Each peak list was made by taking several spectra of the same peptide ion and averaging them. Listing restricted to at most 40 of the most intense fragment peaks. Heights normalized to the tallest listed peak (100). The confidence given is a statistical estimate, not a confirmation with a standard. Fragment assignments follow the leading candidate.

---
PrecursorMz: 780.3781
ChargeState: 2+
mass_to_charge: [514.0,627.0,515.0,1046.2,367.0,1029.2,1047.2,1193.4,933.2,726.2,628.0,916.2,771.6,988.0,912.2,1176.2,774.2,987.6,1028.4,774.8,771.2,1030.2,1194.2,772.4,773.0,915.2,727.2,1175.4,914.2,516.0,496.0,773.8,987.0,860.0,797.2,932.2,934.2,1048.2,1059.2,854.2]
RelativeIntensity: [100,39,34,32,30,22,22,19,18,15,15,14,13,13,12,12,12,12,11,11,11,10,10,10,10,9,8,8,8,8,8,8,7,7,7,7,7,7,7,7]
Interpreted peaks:
y4 367.0
y5-H2O 496.0
y5 514.0
y5 iso1 515.0
y6 627.0
y6 iso1 628.0
y7 726.2
y7 iso1 727.2
p-H2O^2 771.2
y8 797.2
y9 912.2
b9-H2O 915.2
b9-NH3 916.2
b9 933.2
b9 iso1 934.2
b10-NH3 1029.2
b10-NH3 iso1 1030.2
b10 1046.2
b10 iso1 1047.2
y10 1059.2
b11-H2O 1175.4
b11 1193.4
Ranking:
  LDANSFDAVIFPGGH (prob. 99%)
Modifications: none | Theoretical neutral mass: 1558.7416 Da | Matched intensity: 72% | Source protein: ES1 protein, mitochondrial (es1, Q90257) | Position in protein: 120-134 | Taxon: Danio rerio

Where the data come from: Sample species: Danio rerio. MS/MS fragmentation: CID. Expect fragment mass errors of up to 0.5 m/z.